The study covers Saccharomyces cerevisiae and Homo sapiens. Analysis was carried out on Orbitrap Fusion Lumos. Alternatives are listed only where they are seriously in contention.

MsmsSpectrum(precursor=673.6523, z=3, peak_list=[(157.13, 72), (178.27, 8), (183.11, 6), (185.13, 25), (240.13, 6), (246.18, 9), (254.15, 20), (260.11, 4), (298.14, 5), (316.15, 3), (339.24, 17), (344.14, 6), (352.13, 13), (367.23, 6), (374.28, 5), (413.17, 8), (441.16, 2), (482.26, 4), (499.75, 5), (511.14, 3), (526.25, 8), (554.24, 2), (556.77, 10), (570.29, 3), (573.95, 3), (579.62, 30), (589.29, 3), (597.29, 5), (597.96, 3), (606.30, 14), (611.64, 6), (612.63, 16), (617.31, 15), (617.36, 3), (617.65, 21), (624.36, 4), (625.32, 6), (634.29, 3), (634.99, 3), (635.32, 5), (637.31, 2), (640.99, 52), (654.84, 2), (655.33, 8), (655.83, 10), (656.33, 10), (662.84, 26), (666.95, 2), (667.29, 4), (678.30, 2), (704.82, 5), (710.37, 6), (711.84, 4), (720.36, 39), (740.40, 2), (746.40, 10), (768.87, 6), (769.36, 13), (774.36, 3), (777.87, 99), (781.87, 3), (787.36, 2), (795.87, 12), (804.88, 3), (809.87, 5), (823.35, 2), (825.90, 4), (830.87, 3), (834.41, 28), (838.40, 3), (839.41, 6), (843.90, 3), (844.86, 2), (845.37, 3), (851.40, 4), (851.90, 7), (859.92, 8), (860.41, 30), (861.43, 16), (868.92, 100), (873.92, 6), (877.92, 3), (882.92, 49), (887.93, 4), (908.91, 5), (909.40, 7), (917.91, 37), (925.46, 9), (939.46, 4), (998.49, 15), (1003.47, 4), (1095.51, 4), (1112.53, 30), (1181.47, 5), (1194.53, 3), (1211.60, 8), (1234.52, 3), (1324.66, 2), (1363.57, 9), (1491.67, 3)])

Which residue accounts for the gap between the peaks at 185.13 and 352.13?
The spacing of 167.00 matches serine (S) with phosphorylation, whose residue mass is 167.00.

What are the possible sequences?
ALS[+79.9663]LDDLVNHDENEKVK (almost certain)

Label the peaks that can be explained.
157.13 (a2), 185.13 (b2), 246.18 (y2), 254.15 (b3-H3PO4), 344.14 (internal LDD), 352.13 (b3), 367.23 (b4-H3PO4), 374.28 (y3), 482.26 (b5-H3PO4), 499.75 (y8++), 511.14 (internal S[+79.9663]LDD), 556.77 (y9++), 597.29 (b6-H3PO4), 606.30 (y10++), 617.36 (y5), 640.99 (p-H3PO4+++), 662.84 (y11++), 710.37 (b7-H3PO4), 711.84 (y12-NH3++), 720.36 (y12++), 746.40 (y6), 768.87 (y13-H2O++), 769.36 (y13-NH3++), 777.87 (y13++), 825.90 (y14-NH3++), 834.41 (y14++), 838.40 (b15-H3PO4++), 861.43 (y7), 868.92 (y15-H3PO4++), 887.93 (b16-H3PO4++), 908.91 (y15-H2O++), 909.40 (y15-NH3++), 917.91 (y15++), 925.46 (y16-H3PO4++), 998.49 (y8), 1095.51 (y9-NH3), 1112.53 (y9), 1211.60 (y10)

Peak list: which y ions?
y2, y3, y5, y6, y7, y8, y9, y10, y11, y12, y13, y14 and y15.

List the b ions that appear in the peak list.
b2 and b3.

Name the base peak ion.
At m/z 868.92 the ion is y15-H3PO4++, which denotes the last 15 residues (SLDDLVNHDENEKVK), charge 2+ after loss of phosphoric acid.

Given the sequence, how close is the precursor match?
Theory gives m/z 673.6525; the error is then -0.3 ppm.